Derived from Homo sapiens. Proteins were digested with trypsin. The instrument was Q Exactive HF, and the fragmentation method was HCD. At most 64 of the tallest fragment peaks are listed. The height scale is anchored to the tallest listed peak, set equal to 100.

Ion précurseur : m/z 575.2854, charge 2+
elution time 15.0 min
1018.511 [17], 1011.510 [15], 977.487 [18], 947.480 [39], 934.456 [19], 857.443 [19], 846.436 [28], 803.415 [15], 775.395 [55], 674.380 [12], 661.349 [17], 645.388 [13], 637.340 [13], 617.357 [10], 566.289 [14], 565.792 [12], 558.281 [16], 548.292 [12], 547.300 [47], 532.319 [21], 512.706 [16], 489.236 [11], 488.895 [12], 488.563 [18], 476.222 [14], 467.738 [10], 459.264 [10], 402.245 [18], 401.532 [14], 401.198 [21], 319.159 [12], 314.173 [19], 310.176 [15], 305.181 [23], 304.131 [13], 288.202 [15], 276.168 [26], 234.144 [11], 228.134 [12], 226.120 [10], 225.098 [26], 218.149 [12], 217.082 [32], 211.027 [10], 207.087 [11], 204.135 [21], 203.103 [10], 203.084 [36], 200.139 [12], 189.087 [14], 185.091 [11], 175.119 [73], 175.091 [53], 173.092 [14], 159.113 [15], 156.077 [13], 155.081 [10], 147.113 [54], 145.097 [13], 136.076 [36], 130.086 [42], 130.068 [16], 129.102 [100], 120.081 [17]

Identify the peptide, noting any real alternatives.
MATANENLSAK
Estimated probability: 99%
Alternative assignments: none in contention

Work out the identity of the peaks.
129.102: y1-H2O
775.395: y7
147.113: y1
175.091: a2
130.086: y1-NH3
947.480: y9
203.084: b2
846.436: y8
305.181: y3
1018.511: y10
661.349: y6
304.131: b3
218.149: y2
200.139: y2-H2O

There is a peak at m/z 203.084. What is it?
The ion b2 gives the peak at m/z 203.084; it corresponds to the first 2 residues (MA), charge 1+.

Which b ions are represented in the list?
b2 and b3.

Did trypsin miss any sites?
It has none.

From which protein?
E3 ubiquitin-protein ligase UBR4 (UBR4, Q5T4S7), residues 1412 to 1422.